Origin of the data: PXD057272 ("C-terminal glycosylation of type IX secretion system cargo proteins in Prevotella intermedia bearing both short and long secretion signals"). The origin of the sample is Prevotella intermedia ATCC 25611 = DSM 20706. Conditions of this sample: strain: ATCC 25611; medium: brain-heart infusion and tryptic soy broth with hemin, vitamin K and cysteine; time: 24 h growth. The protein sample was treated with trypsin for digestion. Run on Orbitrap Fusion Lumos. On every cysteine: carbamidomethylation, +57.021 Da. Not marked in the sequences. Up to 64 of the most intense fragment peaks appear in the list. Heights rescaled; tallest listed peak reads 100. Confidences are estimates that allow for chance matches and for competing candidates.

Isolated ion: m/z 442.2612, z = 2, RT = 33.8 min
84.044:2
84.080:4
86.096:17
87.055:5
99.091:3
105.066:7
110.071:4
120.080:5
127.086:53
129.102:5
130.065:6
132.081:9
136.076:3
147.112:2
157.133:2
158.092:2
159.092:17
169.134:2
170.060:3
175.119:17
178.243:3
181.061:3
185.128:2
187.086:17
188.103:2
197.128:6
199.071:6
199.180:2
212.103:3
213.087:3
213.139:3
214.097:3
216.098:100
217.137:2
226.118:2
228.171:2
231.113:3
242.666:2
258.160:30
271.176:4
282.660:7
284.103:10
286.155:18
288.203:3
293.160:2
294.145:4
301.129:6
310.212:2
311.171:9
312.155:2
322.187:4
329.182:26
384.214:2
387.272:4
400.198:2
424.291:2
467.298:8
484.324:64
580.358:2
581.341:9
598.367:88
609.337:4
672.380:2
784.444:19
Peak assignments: 175.119: y1+, 288.203: y2+, 387.272: y3+, 484.324: y4+, 242.666: y4++, 598.367: y5+, 784.444: y6+, 286.155: b2+, 400.198: b3+, 158.092: y1-NH3+, 271.176: y2-NH3+, 467.298: y4-NH3+, 581.341: y5-NH3+, 384.214: y6-NH3++, 258.160: a2+, 169.134: internal PV-CO, 197.128: internal PV, 212.103: internal NP, 301.129: internal WN, 310.212: internal PVI, 311.171: internal NPV, 86.096: imm L/I, 87.055: imm N, 159.092: imm W
Call: VWNPVIR
Assignment confidence: 99%
Close rivals: n/a
Modifications: none
Calculated monoisotopic mass: 882.5076 Da
Precursor error: +0.3 ppm
Matched intensity: 51%
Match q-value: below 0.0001
Precursor neutral mass: 882.508 Da
Stretches of unproven order: none